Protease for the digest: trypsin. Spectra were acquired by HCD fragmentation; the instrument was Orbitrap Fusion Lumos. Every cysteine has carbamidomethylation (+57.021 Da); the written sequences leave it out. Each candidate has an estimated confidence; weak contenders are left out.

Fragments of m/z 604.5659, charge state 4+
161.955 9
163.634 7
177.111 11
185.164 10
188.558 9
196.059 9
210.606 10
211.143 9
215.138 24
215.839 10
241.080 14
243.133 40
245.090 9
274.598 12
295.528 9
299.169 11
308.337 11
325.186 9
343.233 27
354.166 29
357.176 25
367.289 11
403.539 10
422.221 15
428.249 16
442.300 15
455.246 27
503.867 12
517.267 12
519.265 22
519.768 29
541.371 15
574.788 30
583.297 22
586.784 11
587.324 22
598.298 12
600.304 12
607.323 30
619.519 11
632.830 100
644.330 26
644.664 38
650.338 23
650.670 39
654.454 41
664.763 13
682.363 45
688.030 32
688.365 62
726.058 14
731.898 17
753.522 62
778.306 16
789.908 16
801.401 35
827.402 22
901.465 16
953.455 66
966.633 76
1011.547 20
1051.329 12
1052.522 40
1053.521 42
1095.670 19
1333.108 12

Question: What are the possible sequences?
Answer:
1. (-17.03)-QEILENKDVVVQHVHFDGLGR (prob. 99%)

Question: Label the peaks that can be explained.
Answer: y11++ at 632.83; b8 at 953.46; y18+++ 13C at 688.37; y12++ at 682.36; b9 13C at 1053.52; b9 at 1052.52; y17+++ 13C at 650.67; y7 at 801.40; y18+++ at 688.03; y10-NH3++ at 574.79; y16+++ at 607.32; b3 at 354.17; y9++ 13C at 519.77; y12+++ at 455.25; y17+++ at 650.34; y9++ at 519.27; y10++ at 583.30; y13++ at 731.90; y16-H2O++ at 901.47; y11+++ at 422.22; b2 at 241.08; y5 at 517.27; p-NH3++++ at 600.30
Probable second peptide in the scan: IENVVLVVPVK (2+), giving b2 at 243.13; y3 at 343.23; b3 at 357.18; y4 at 442.30; y5 at 541.37; y6 at 654.45; y7 at 753.52; y9 at 966.63; y10 at 1095.67